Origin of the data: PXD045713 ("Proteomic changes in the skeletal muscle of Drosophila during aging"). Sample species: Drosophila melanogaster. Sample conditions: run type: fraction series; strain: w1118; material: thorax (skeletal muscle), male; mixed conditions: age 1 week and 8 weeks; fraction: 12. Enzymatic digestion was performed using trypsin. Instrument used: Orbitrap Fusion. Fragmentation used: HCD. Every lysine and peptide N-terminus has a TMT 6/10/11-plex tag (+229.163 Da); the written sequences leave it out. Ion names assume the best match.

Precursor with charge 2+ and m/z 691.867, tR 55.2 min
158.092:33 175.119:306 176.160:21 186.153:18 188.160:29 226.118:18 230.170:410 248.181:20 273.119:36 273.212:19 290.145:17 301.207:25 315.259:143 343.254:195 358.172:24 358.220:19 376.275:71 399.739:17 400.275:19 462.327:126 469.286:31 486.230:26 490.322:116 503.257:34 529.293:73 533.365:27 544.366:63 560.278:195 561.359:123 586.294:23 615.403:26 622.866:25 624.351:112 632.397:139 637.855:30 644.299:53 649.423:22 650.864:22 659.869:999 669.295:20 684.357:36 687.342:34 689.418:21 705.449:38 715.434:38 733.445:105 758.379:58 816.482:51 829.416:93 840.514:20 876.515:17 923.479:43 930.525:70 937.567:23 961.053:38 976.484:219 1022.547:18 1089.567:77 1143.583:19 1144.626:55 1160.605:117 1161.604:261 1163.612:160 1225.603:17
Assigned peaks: y1-NH3 = 158.092, y1 = 175.119, tag ion = 230.170, y2-NH3 = 273.119, y2 = 290.145, a1 = 315.259, b1 = 343.254, a2 = 462.327, y4-NH3 = 486.230, b2 = 490.322, y4 = 503.257, a3 = 533.365, b3 = 561.359, y5-CH4SO = 586.294, b4 = 632.397, parent-CH4SO²⁺ = 659.869, y6-CH4SO = 687.342, a5 = 705.449, b5-H2O = 715.434, b5 = 733.445, y7-CH4SO = 758.379, b6-CH4SO = 816.482, y8-CH4SO = 829.416, b7-CH4SO = 930.525, y9-CH4SO = 976.484, b9-CH4SO = 1144.626
First choice: LFAATM(ox)NVDR
Assignment confidence: 99%
Could also be: n/a
Calculated mass: 1381.7227 Da
Matched intensity: 66%
From protein: IP11925p (CT33083, Q9VBT8)
Organism: Drosophila melanogaster
Observed mass: 1381.719 Da
Order not fixed by the main ion series: N7-V8